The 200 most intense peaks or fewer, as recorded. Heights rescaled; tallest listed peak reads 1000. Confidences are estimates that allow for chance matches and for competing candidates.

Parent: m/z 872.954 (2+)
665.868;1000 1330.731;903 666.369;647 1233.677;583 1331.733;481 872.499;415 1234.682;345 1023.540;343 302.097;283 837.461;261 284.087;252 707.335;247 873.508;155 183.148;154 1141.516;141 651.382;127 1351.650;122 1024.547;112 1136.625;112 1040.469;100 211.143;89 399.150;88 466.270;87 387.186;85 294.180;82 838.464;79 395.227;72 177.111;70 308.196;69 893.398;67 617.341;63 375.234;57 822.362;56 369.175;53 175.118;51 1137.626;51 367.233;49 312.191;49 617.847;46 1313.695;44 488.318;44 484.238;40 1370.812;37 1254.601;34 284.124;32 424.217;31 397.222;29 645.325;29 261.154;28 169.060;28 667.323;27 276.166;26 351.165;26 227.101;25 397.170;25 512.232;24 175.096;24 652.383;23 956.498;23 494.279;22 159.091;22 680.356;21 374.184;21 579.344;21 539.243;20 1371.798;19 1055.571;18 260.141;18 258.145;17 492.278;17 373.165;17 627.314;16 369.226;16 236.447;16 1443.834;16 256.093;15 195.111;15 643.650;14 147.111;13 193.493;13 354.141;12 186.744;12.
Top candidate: EGDLPPLWWYIVTR (prob. 0.99)
Backbone bonds with an ion: 11 of 13
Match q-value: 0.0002
Order not fixed by the main ion series: E1-D3
Peak assignments:
| m/z | ion |
|---|---|
| 175.12 | y1 |
| 276.17 | y2 |
| 375.23 | y3 |
| 488.32 | y4 |
| 651.38 | y5 |
| 837.46 | y6 |
| 1023.54 | y7 |
| 1136.63 | y8 |
| 1233.68 | y9 |
| 617.34 | y9^2 |
| 1330.73 | y10 |
| 665.87 | y10^2 |
| 302.10 | b3 |
| 512.23 | b5 |
| 1313.70 | y10-NH3 |
| 169.06 | b2-H2O |
| 284.09 | b3-H2O |
| 397.17 | b4-H2O |
| 484.24 | a5 |
| 183.15 | internal LP-CO |
| 195.11 | internal PP |
| 211.14 | internal LP |
| 308.20 | internal LPP |
| 373.17 | internal WW |
| 397.22 | internal PLW |
| 494.28 | internal PPLW |
| 680.36 | internal PPLWW |
| 159.09 | imm(W) |
| 617.85 | y9^2+i |
| 652.38 | y5+i |
| 666.37 | y10^2+i |
| 838.46 | y6+i |
| 1024.55 | y7+i |
| 1137.63 | y8+i |
| 1234.68 | y9+i |
| 1331.73 | y10+i |

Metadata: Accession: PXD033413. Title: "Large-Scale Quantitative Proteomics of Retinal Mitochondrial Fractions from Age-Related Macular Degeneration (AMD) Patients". Taxon: Homo sapiens. Conditions of this sample: material: retinal pigment epithelium, organelle-enriched fraction; clinical group: no AMD (Minnesota Grading System stage 1). enzyme=trypsin. Instrument for these spectra: Orbitrap Fusion Lumos.